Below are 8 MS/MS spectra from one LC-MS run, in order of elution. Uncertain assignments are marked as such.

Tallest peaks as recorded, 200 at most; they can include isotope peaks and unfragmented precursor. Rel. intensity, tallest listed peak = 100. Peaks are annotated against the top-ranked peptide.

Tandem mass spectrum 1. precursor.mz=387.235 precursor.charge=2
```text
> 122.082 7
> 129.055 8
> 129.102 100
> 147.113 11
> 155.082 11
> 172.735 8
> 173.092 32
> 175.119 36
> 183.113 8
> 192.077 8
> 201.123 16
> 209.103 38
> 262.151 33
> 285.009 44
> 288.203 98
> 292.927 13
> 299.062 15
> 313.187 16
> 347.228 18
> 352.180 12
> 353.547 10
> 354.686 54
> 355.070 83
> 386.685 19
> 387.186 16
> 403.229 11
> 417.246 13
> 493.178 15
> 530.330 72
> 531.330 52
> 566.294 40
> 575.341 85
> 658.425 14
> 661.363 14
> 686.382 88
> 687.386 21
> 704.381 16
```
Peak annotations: none made
Proposed peptide: not identified

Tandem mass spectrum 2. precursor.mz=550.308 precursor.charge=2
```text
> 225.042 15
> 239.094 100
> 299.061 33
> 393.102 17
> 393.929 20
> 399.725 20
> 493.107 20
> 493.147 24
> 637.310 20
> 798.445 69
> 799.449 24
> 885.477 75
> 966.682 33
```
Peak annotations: 885.477 y8, 798.445 y7, 799.449 y7 iso1, 399.725 y7^2
Proposed peptide: ITSPQQNIAK
How sure: tentative, 60%

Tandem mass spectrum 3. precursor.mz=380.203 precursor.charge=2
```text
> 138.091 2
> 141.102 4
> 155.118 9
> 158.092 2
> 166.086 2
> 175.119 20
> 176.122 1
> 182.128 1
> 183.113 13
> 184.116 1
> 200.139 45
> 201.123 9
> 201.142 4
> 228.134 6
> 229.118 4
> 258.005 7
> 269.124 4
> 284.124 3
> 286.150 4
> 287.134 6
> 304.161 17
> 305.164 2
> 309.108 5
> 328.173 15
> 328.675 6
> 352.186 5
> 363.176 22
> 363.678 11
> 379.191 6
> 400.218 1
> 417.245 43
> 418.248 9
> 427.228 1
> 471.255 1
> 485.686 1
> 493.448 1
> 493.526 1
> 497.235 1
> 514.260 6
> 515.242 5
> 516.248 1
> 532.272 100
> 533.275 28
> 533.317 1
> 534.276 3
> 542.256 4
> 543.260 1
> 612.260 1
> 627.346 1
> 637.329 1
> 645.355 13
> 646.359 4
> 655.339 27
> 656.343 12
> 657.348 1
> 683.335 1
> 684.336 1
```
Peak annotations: none made
Proposed peptide: unassigned

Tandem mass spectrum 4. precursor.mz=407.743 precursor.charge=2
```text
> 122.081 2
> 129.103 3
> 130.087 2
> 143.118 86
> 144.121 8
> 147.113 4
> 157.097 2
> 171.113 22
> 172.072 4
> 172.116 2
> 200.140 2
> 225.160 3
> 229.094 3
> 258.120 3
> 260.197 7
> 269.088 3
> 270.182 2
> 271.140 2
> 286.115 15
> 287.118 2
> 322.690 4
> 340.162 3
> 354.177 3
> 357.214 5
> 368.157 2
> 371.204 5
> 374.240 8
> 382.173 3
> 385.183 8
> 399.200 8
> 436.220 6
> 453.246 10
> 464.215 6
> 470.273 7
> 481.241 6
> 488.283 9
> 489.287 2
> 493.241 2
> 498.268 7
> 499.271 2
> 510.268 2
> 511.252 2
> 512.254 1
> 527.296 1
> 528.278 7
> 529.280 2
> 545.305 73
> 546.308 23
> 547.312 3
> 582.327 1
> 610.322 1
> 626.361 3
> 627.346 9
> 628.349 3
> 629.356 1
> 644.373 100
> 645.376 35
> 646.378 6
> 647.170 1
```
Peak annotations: 644.373 y6, 143.118 a2, 545.305 y5, 645.376 y6 iso1, 546.308 y5 iso1, 171.113 b2, 286.115 int GNN, 488.283 y4, 627.346 y6-NH3, 385.183 int VGNN, 399.200 int GNNL, 374.240 y3, 144.121 a2 iso1, 528.278 y5-NH3, 260.197 y2, 470.273 y4-H2O, 646.378 y6 iso2, 357.214 y3-NH3, 147.113 y1, 172.072 int GN, 322.690 y6^2, 229.094 int NN, 547.312 y5 iso2, 628.349 y6-NH3 iso1, 129.103 y1-H2O, 271.140 int VGN, 287.118 int GNN iso1, 489.287 y4 iso1, 529.280 y5-NH3 iso1, 130.087 y1-NH3, 157.097 int VG, 172.116 b2 iso1, 270.182 b3, 629.356 y6-NH3 iso2
Proposed peptide: GIVGNNLK
How sure: firm, 98%
Matched intensity: 86% | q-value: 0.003 | Order not shown by the fragments: G1-I2

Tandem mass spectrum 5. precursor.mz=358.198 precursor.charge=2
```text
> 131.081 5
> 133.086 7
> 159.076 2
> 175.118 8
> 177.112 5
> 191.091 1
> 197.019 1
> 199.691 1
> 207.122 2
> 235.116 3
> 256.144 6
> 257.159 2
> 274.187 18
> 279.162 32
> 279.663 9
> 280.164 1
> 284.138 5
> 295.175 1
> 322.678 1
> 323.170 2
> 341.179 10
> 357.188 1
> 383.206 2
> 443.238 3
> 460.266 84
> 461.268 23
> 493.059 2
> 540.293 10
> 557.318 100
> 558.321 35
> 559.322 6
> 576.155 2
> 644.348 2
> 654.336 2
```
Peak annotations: none made
Proposed peptide: unknown

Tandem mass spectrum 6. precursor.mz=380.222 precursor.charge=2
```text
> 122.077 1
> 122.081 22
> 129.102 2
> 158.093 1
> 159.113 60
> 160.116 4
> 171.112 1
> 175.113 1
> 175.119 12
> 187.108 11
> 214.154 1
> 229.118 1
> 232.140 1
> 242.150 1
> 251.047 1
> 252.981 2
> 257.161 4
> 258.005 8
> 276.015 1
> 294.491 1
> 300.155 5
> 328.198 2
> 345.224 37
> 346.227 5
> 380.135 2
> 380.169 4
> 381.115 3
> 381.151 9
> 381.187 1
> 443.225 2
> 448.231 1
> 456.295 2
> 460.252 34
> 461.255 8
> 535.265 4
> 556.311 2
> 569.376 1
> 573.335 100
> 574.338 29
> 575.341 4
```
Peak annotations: 573.335 y5, 159.113 a2, 345.224 y3, 460.252 y4, 574.338 y5 iso1, 175.119 y1, 187.108 b2, 461.255 y4 iso1, 346.227 y3 iso1, 300.155 int LDA, 575.341 y5 iso2, 257.161 y2-NH3, 160.116 a2 iso1, 556.311 y5-NH3, 443.225 y4-NH3, 328.198 y3-NH3, 229.118 int LD, 158.093 y1-NH3, 171.112 int AV
Proposed peptide: SVLDAVR
How sure: good, 85%
Matched intensity: 82% | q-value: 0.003 | Order not shown by the fragments: S1-V2, A5-V6

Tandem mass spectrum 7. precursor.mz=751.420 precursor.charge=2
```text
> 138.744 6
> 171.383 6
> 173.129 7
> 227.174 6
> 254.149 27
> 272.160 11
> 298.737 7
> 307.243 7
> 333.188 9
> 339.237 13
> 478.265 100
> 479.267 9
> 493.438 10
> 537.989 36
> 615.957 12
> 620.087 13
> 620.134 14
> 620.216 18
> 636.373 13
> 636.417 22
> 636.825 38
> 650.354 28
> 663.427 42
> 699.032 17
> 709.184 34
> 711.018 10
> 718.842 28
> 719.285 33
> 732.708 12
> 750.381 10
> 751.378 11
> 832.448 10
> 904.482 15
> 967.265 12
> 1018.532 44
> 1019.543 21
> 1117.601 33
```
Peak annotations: 478.265 y4, 1018.532 y9, 1117.601 y10, 254.149 b3-H2O, 1019.543 y9 iso1, 904.482 y8, 272.160 b3, 479.267 y4 iso1
Proposed peptide: IGTIVNGQQIPSFK
How sure: good, 90%
Matched intensity: 35% | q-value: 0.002 | Order not shown by the fragments: I1-T3, G7-I10, P11-K14

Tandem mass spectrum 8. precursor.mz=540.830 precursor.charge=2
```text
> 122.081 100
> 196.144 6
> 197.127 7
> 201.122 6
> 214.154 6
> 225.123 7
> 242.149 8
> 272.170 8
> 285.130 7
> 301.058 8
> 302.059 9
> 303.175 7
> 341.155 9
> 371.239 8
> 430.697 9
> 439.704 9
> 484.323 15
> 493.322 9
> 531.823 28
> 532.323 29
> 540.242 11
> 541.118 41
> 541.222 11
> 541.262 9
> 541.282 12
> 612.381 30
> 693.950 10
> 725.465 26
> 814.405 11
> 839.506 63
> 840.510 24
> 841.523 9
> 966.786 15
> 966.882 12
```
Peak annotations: 839.506 y7, 612.381 y5, 532.323 p-H2O^2 iso1, 531.823 p-H2O^2, 725.465 y6, 840.510 y7 iso1, 484.323 y4, 371.239 y3, 272.170 y2, 242.149 b2, 197.127 int VP, 225.123 b2-NH3, 214.154 a2
Proposed peptide: QINLQLVPR
How sure: firm, 99%
Matched intensity: 45% | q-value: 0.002 | Order not shown by the fragments: Q1-I2, P8-R9

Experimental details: Species sampled: Spironucleus salmonicida. Conditions of this sample: extract: native anti-HA co-immunoprecipitation eluate. Peptides were produced with trypsin as the protease. The mass spectrometer used for acquisition was Orbitrap Fusion Lumos.